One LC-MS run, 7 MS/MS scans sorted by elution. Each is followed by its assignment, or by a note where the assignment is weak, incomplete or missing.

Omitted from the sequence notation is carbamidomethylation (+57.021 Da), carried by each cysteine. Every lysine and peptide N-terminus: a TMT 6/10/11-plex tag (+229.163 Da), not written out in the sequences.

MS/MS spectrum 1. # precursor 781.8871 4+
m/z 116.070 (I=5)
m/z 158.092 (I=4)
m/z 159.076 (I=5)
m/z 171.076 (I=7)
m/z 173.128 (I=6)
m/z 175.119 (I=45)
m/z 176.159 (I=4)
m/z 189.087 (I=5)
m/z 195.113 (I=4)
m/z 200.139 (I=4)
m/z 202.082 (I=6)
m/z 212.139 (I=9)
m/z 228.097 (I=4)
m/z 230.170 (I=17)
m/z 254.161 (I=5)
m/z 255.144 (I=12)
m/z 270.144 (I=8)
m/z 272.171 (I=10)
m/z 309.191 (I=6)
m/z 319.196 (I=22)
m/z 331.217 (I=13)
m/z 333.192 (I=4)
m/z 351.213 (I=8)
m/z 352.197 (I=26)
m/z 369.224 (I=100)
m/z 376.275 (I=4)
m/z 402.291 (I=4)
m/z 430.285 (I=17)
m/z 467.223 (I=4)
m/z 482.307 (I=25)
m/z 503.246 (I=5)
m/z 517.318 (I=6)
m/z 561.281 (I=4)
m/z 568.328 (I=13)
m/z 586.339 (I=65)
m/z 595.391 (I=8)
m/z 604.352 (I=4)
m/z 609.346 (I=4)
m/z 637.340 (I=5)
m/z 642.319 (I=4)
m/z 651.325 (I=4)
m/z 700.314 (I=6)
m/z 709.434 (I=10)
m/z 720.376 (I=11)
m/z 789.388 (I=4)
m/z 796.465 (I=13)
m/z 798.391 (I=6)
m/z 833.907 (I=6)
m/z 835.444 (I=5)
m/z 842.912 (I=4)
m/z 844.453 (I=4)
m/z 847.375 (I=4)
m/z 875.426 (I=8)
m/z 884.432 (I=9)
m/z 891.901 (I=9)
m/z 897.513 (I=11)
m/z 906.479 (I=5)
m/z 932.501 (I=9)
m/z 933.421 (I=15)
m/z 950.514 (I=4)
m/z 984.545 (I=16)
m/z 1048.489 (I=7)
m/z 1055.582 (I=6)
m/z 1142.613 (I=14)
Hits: {"TVSS(+79.97)PPTS(+79.97)PRPGSAATVSASTSNIIPPR": "70%", "TVSSPPT(+79.97)S(+79.97)PRPGSAATVSASTSNIIPPR": "15%", "TVSS(+79.97)PPT(+79.97)SPRPGSAATVSASTSNIIPPR": "10%"}
Same sequence; the site is what is uncertain.
From protein: Signal recognition particle subunit SRP72 (SRP72, O76094) | Protein positions: 618-645 | Protein's organism: Homo sapiens
Explained peaks (best match):
369.224  y3
586.339  b4-98
175.119  y1
352.197  y3-17
482.307  y4
430.285  b2
230.170  tag ion
984.545  y9
933.421  b16-18^2
1142.613  y11
331.217  b1
796.465  y7
255.144  y2-17
897.513  y8
709.434  y6
272.171  y2
932.501  y19-18^2
891.901  b15^2
351.213  y3-18
595.391  y5
171.076  int. ST-18
1048.489  b8-98
700.314  b10^2
202.082  int. SN
1055.582  y10
517.318  b3
254.161  y2-18
189.087  int. ST
159.076  int. SA
402.291  a2
842.912  b15-98^2
847.375  b14-18^2
158.092  y1-17
651.325  b10-98^2
195.113  int. PP

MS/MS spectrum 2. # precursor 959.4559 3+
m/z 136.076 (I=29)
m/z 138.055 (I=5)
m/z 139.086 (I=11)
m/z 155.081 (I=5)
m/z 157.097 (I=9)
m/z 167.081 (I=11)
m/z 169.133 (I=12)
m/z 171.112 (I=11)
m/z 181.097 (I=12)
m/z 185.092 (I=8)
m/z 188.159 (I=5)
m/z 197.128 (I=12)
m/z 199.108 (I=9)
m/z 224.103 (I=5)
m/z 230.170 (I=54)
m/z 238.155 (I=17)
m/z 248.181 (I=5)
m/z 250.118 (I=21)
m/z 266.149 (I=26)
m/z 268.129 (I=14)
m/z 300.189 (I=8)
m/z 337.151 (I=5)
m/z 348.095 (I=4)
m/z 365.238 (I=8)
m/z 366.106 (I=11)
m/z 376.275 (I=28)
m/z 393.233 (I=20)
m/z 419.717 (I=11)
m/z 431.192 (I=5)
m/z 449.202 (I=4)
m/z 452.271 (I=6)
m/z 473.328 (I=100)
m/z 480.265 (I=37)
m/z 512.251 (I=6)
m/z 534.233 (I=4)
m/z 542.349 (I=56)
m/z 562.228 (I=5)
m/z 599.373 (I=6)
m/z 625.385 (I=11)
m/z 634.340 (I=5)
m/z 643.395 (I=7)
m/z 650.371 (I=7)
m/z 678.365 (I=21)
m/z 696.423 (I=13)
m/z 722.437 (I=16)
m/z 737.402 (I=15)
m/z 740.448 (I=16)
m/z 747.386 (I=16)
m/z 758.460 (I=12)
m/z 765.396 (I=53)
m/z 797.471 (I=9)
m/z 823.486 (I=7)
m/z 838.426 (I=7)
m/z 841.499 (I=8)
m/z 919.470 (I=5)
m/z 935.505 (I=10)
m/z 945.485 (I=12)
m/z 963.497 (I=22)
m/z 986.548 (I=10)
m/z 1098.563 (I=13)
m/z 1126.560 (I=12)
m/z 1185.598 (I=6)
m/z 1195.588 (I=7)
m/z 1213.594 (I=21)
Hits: {"YSPTSPTYSPTS(+79.97)PVYTPTS(+79.97)PK": "55%", "YSPTSPTYSPTSPVY(+79.97)TPTS(+79.97)PK": "20%", "YSPTSPTYSPTSPVYT(+79.97)PTS(+79.97)PK": "10%", "YSPTSPTYSPT(+79.97)SPVYTPTS(+79.97)PK": "10%"}
Same sequence; the site is what is uncertain.
From protein: DNA-directed RNA polymerase II subunit RPB1 (POLR2A, P24928) | Protein positions: 1888-1908 | Protein's organism: Homo sapiens
Explained peaks (best match):
473.328  y2
542.349  y3-98
230.170  tag ion
765.396  b5
480.265  b2
136.076  Y immonium
376.275  y1
963.497  b7
678.365  b4
1213.594  b9
393.233  b1
747.386  b5-18
740.448  y5-98
737.402  a5
1098.563  a8
169.133  int. PV-28
197.128  int. PV
945.485  b7-18
181.097  int. PT-18
1126.560  b8
419.717  y5^2
167.081  int. SP-18
171.112  int. PT-28
366.106  int. PTS(+79.97)
935.505  a7
199.108  int. PT
157.097  int. SP-28
841.499  y6-98
185.092  int. SP
365.238  a1
643.395  y4-98
838.426  y5
1195.588  b9-18
650.371  a4
1185.598  a9
452.271  a2
562.228  int. PTS(+79.97)PV
449.202  int. SPTY
348.095  int. PTS(+79.97)-18

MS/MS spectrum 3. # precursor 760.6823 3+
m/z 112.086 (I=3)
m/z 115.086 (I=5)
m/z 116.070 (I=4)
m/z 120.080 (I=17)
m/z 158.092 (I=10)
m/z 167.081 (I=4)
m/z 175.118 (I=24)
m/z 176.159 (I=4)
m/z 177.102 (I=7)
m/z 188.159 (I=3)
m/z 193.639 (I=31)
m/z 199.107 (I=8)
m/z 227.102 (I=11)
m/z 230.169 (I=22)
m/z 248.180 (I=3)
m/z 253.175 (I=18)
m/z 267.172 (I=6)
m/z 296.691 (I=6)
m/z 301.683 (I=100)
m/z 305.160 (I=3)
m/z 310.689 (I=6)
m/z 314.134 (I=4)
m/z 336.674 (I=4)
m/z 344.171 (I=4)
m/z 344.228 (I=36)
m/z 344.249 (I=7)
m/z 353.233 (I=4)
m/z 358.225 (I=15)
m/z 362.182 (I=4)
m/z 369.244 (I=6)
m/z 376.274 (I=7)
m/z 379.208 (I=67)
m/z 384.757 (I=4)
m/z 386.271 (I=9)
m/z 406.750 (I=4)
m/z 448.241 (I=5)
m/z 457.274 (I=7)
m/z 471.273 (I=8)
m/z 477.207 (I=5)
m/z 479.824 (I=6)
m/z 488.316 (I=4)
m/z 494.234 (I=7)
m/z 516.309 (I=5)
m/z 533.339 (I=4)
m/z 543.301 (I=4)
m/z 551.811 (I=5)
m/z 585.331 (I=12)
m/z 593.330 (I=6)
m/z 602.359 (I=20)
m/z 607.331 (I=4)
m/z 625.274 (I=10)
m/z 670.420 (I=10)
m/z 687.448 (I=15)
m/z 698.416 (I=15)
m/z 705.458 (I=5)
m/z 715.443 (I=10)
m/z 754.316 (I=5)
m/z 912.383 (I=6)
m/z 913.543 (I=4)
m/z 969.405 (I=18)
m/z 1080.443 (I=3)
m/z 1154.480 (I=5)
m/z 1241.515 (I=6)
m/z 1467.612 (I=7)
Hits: {"RFS(+79.97)IPESGQGGTEMDGFR": "99%"}
Mods: phosphorylation on S3 | Elemental formula: C91[13C]4H148N26[15N]O34PS | From protein: Receptor-interacting serine/threonine-protein kinase 3 (RIPK3, Q9Y572) | Protein positions: 314-331 | Protein's organism: Homo sapiens
Explained peaks:
301.683  b3-98^2
379.208  y3
193.639  b1^2
175.118  y1
230.169  tag ion
602.359  b3-98
969.405  y9
120.080  F immonium
358.225  b4-98^2
227.102  int. PE
625.274  y5
158.092  y1-17
715.443  b4-98
386.271  b1
199.107  int. PE-28
471.273  b6-98^2
1467.612  y14
494.234  y4
912.383  y8
1241.515  y12
267.172  b2^2
1154.480  y11
754.316  y6
516.309  b2-17
477.207  y4-17
406.750  b5-98^2
533.339  b2
314.134  int. PES
607.331  b9-98^2
362.182  y3-17
543.301  b8-98^2
1080.443  y10-17
305.160  y2-17
112.086  R-17 immonium

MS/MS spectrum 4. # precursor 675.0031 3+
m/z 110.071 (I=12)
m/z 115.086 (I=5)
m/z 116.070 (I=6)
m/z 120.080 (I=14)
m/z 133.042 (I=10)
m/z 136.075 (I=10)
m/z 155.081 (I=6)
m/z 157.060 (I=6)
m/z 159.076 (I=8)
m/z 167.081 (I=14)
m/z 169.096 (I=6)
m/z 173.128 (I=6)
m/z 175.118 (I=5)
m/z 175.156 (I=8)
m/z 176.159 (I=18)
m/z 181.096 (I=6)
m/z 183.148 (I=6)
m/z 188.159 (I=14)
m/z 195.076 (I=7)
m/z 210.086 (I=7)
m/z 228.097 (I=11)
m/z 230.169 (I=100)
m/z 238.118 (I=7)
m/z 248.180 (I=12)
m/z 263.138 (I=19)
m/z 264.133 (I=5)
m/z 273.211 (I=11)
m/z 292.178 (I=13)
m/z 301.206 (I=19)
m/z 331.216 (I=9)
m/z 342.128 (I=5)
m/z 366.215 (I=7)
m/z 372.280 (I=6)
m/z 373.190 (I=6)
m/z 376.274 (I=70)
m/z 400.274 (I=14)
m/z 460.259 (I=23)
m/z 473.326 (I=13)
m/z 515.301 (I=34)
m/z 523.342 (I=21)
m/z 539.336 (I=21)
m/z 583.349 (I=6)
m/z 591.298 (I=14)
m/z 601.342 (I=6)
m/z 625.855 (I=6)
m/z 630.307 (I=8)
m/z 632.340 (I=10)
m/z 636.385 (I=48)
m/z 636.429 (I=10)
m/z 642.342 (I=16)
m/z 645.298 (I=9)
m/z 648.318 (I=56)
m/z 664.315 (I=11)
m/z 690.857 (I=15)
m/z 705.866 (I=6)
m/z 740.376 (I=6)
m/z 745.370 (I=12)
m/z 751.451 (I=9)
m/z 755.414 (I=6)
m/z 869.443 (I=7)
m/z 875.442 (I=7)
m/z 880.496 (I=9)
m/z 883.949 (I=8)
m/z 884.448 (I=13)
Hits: {"AVDSS(+79.97)SMREDLFK": "40%", "AVDS(+79.97)SSMREDLFK": "35%", "AVDSSS(+79.97)MREDLFK": "20%"}
Same sequence; the site is what is uncertain.
From protein: Transcription elongation regulator 1 (TCERG1, O14776) | Protein positions: 829-841 | Protein's organism: Homo sapiens
Explained peaks (best match):
230.169  tag ion
376.274  y1
515.301  b3
523.342  y2
301.206  b1
642.342  precursor-98^3
400.274  b2
120.080  F immonium
273.211  a1
636.429  y3
751.451  y4
645.298  b10-98^2
880.496  y5
705.866  y10-98^2
372.280  a2

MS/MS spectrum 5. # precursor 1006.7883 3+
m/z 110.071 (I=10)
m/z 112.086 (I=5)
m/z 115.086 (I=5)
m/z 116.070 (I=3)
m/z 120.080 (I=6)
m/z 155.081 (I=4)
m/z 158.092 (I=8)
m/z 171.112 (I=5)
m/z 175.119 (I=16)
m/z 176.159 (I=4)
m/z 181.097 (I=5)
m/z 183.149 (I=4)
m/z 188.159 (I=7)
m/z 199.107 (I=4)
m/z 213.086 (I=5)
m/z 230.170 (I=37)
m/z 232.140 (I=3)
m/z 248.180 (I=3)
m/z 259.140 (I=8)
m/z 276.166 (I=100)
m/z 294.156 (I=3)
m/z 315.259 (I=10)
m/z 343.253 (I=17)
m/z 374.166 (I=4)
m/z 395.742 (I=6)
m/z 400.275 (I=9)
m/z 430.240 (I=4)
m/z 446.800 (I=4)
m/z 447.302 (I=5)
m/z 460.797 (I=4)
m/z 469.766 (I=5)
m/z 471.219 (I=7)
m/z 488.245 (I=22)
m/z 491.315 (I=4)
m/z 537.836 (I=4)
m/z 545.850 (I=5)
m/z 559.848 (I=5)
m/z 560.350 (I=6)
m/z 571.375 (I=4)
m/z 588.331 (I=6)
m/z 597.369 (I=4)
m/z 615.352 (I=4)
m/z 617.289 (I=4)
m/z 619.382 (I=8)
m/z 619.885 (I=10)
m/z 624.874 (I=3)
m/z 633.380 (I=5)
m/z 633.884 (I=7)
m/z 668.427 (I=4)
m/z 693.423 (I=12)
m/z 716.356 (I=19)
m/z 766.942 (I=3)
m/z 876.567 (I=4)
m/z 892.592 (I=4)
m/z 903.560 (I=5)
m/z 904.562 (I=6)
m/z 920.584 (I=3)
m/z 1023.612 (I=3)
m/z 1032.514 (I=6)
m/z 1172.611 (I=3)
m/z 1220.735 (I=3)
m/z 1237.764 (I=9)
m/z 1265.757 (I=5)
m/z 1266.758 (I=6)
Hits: {"LGPGRPLPTFPTS(+79.97)ECTS(+79.97)DVEPDTR": "35%", "LGPGRPLPTFPTS(+79.97)ECT(+79.97)SDVEPDTR": "25%", "LGPGRPLPTFPT(+79.97)SECTS(+79.97)DVEPDTR": "10%", "LGPGRPLPTFPT(+79.97)SECT(+79.97)SDVEPDTR": "10%"}
Same sequence; the site is what is uncertain.
From protein: ATP-dependent RNA helicase DDX54 (DDX54, Q8TDD1) | Protein positions: 59-82 | Protein's organism: Homo sapiens
Explained peaks (best match):
276.166  y2
230.170  tag ion
488.245  y4
716.356  y6
343.253  b1
175.119  y1
693.423  b5-17
315.259  a1
400.275  b2
1237.764  a10
259.140  y2-17
158.092  y1-17
633.884  b10^2 13C
471.219  y4-17
395.742  b6-17^2
1266.758  b10 13C
120.080  F immonium
633.380  b10^2
112.086  R-17 immonium
1265.757  b10
181.097  int. PT-18
903.560  b7-17
213.086  int. PD
171.112  int. PT-28
559.848  b9^2
199.107  int. PT
617.289  y5
155.081  int. GP
460.797  b7^2
892.592  a7
374.166  y3-17
920.584  b7
766.942  b13-98^2
624.874  b10-17^2

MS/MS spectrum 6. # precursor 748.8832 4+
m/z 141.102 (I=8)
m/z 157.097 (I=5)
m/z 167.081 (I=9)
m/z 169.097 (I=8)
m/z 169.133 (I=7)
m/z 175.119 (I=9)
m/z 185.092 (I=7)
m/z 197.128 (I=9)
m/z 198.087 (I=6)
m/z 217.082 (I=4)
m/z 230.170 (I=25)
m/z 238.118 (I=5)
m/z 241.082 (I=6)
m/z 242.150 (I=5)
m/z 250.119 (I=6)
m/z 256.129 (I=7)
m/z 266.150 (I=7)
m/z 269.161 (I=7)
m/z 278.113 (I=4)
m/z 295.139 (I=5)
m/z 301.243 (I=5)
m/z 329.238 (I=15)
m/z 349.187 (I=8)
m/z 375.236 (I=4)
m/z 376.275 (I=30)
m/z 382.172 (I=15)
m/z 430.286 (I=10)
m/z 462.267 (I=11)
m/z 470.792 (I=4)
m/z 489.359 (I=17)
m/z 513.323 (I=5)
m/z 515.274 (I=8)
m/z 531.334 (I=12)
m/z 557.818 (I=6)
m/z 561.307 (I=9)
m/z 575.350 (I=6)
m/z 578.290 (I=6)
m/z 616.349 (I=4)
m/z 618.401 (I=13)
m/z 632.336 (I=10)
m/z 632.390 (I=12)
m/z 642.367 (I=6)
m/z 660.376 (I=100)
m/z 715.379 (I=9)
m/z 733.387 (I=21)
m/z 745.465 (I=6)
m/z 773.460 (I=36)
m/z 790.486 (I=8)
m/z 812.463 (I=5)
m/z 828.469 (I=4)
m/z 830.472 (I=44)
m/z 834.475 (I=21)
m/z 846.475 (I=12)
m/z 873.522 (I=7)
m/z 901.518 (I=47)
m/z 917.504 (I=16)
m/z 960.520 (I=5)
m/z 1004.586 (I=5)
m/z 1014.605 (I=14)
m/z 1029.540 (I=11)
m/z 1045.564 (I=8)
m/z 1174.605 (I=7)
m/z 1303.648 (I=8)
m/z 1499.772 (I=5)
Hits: {"VTTEIQLPSQS(+79.97)PVEEQSPASLSSLR": "75%", "VTTEIQLPS(+79.97)QSPVEEQSPASLSSLR": "20%"}
Same sequence; the site is what is uncertain.
From protein: LIM domain only protein 7 (LMO7, Q8WWI1) | Protein positions: 857-881 | Protein's organism: Homo sapiens
Explained peaks (best match):
660.376  b4
901.518  b6
830.472  y8
773.460  b5
230.170  tag ion
917.504  y9
329.238  b1
1014.605  b7
531.334  b3
462.267  y4
430.286  b2
175.119  y1
167.081  int. PS-18
197.128  int. PV
141.102  int. PA-28
1303.648  y12
169.097  int. PA
1045.564  y10
169.133  int. PV-28
185.092  int. PS
1174.605  y11
873.522  a6
256.129  int. SPA
575.350  y5
745.465  a5
642.367  b4-18
157.097  int. PS-28
513.323  b3-18
301.243  a1
242.150  int. IQ
1499.772  y14
238.118  int. SPA-18
812.463  y8-18
375.236  y3

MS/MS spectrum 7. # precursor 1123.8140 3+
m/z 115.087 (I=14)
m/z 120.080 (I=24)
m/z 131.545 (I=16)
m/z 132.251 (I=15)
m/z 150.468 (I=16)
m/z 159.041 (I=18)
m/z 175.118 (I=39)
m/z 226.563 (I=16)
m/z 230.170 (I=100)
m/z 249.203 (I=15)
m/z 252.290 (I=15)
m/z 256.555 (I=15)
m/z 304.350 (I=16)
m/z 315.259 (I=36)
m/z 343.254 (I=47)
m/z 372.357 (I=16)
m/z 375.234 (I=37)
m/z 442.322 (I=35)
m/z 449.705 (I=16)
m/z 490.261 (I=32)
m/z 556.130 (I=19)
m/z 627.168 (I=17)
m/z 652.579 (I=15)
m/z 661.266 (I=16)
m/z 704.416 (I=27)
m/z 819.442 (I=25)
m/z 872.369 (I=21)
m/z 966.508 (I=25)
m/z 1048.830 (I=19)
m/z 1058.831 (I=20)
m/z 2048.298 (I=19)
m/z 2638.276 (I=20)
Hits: {"LVFDDFCDS(+79.97)SNVSNKDS(+79.97)SEDDISR": "10%", "LVFDDFCDSSNVSNKDS(+79.97)S(+79.97)EDDISR": "10%", "LVFDDFCDS(+79.97)SNVSNKDSS(+79.97)EDDISR": "10%", "LVFDDFCDSSNVS(+79.97)NKDS(+79.97)SEDDISR": "10%"}
Same sequence; the site is what is uncertain.
Explained peaks (best match):
230.170  tag ion
343.254  b1
175.118  y1
375.234  y3
315.259  a1
442.322  b2
490.261  y4
704.416  b4
819.442  b5
966.508  b6
120.080  F immonium

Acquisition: The sample derives from Homo sapiens. Experimental condition: material: biliary tract cancer cells; strain: KKU-213; time: 30 min; extract: Fe(III)-IMAC phosphopeptide enrichment. The digestion used trypsin. Data acquired on Q Exactive.